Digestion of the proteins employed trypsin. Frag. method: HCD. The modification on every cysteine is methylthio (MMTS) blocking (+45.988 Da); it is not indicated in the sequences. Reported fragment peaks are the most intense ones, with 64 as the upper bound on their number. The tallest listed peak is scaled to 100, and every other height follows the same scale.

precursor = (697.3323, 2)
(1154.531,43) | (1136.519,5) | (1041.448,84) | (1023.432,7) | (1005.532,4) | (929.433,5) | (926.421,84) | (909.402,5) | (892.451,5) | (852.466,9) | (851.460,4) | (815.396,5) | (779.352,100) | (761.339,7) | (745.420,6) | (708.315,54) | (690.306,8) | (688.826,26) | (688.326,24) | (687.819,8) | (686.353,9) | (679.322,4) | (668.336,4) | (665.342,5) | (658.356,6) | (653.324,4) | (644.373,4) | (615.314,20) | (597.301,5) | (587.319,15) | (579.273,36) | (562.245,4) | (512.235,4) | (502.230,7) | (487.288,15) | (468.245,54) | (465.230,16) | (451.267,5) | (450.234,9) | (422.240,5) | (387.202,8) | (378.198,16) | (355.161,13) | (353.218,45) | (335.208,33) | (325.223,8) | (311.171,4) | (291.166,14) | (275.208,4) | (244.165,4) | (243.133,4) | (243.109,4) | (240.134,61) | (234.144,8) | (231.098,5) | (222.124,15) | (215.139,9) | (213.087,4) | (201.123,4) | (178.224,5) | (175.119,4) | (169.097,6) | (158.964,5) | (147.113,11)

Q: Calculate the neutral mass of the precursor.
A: 1392.650 Da, found by subtracting 1.00728 from the m/z and multiplying the difference by 2.

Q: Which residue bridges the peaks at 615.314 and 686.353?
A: A residue mass of 71.037, that of alanine (A), matches the observed gap of 71.039.

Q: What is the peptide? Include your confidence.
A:
#1 [Gln->pyro-Glu]-QKLDFAENSSGSK | 99%

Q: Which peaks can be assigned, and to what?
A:
* 147.11 = y1
* 222.12 = b2-H2O
* 234.14 = y2
* 240.13 = b2
* 291.17 = y3
* 325.22 = a3
* 335.21 = b3-H2O
* 353.22 = b3
* 378.20 = y4
* 450.23 = b4-H2O
* 465.23 = y5
* 468.25 = b4
* 562.25 = y6-NH3
* 579.27 = y6
* 587.32 = a5
* 597.30 = b5-H2O
* 615.31 = b5
* 658.36 = a6
* 668.34 = b6-H2O
* 686.35 = b6
* 688.33 = parent-H2O^2
* 688.83 = parent-NH3^2
* 690.31 = y7-H2O
* 708.32 = y7
* 761.34 = y8-H2O
* 779.35 = y8
* 815.40 = b7
* 909.40 = y9-NH3
* 926.42 = y9
* 929.43 = b8
* 1023.43 = y10-H2O
* 1041.45 = y10
* 1136.52 = y11-H2O
* 1154.53 = y11

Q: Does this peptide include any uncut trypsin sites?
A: Cleavage was missed after K2, for a total of 1.

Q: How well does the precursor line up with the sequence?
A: Using the theoretical m/z of 697.3333, one obtains an error of -1.5 ppm.